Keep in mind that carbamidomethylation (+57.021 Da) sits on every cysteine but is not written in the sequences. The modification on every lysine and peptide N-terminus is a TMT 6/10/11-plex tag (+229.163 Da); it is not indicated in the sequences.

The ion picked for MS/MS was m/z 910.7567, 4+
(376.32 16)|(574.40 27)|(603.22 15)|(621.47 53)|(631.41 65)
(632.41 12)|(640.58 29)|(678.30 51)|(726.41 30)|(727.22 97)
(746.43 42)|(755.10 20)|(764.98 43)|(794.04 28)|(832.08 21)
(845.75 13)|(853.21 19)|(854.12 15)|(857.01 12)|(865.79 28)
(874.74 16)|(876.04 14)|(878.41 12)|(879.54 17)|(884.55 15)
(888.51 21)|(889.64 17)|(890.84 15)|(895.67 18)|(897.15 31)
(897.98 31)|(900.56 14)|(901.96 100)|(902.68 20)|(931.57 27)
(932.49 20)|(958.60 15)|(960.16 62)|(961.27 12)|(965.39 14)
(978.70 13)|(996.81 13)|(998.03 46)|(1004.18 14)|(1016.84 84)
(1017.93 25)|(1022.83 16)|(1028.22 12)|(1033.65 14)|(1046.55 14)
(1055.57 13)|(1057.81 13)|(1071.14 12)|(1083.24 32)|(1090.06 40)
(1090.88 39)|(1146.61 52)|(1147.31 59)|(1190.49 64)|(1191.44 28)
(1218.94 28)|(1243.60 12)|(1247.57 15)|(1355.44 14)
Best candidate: VGAELGKQPLGPVDVLFLSGGTDGQDGPTK [99%]
Formula: C154[13C]12H270N37[15N]3O50 | Precursor mass error: -4.1 ppm | Bond coverage: 17 of 29 | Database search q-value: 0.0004 | From protein: Glycerate kinase (Glyctk, Q0VGK3) | Species: Rattus norvegicus | Neutral mass: 3638.998 Da | Stretches of unproven order: V1-Q8, P9-L10, P12-V15, P28-T29
What each peak is:
m/z 376.32: y1
m/z 574.40: y3
m/z 621.47: b8++
m/z 631.41: y4
m/z 632.41: y4 isotope
m/z 726.41: b10++
m/z 746.43: y5
m/z 755.10: b11++
m/z 874.74: y6
m/z 931.57: y7
m/z 932.49: y7 isotope
m/z 960.16: b15++
m/z 1016.84: b16++
m/z 1046.55: y8
m/z 1090.06: b17++
m/z 1146.61: b18++
m/z 1190.49: b19++
m/z 1218.94: b20++
m/z 1243.60: y11-H2O
m/z 1247.57: b21++
m/z 1355.44: b23++

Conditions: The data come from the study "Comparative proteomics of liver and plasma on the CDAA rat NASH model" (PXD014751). Sample: Rattus norvegicus. Recorded for this sample: strain: Han Wistar (RjHan:WI); time: 12 weeks on diet; diet: CDAA and CSAA animals mixed in one TMT plex. Enzymatic digestion was performed using trypsin. Setup: Orbitrap Fusion Lumos, CID. Fragment masses are of low resolution, good to about 0.5 m/z.